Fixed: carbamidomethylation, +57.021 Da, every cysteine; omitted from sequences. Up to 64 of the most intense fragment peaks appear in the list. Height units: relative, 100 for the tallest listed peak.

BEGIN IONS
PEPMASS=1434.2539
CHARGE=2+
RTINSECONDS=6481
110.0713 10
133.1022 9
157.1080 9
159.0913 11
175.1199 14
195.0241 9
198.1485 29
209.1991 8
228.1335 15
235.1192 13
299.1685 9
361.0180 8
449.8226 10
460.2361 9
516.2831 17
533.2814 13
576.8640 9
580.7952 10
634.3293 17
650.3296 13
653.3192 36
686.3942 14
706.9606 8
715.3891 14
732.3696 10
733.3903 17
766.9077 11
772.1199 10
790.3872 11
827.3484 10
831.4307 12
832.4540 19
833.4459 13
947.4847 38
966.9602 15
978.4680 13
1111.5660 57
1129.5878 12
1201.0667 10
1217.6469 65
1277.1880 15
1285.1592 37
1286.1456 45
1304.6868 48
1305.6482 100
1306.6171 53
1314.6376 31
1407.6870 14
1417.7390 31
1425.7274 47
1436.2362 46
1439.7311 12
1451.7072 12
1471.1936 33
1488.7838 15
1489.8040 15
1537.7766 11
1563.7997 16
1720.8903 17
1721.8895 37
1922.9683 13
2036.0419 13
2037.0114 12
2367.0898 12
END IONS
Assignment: NIAPHTVVDSIMTALSPYASLAVNNIR, probability 0.99
Modifications: none
Formula: C126H207N35O39S
Backbone bonds with an ion: 15 of 26
Organism: Homo sapiens
Measured neutral mass: 2866.493 Da
Stretches of unproven order: N1-I2, P4-H5, S10-I11, M12-T13, P17-L21, A22-V23, N24-I26
Peak labels: 110.0713 imm(H) | 157.1080 y1-H2O | 175.1199 y1 | 228.1335 b2 | 299.1685 b3 | 516.2831 y4 | 533.2814 b5 | 634.3293 b6 | 686.3942 y6 | 715.3891 b7-H2O | 733.3903 b7 | 832.4540 b8 | 947.4847 b9 | 1129.5878 b11-H2O | 1217.6469 y11 | 1285.1592 y24^2 | 1304.6868 y12 | 1417.7390 y13 | 1425.7274 parent-NH3^2 | 1488.7838 y14 | 1563.7997 b15 | 1720.8903 y16 | 2036.0419 y19

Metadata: The sample material stems from Homo sapiens. Conditions of this sample: material: cultured cells; method: SILAC triplex (light, medium, heavy), Q Exactive HCD DDA; mixed cell types: embryonic stem cells, embryonic stem cell-derived MSC, bone marrow-derived MSC; extract: chromatin-bound protein fraction; fraction: 7. For digestion, trypsin was used. The fragmentation method was HCD.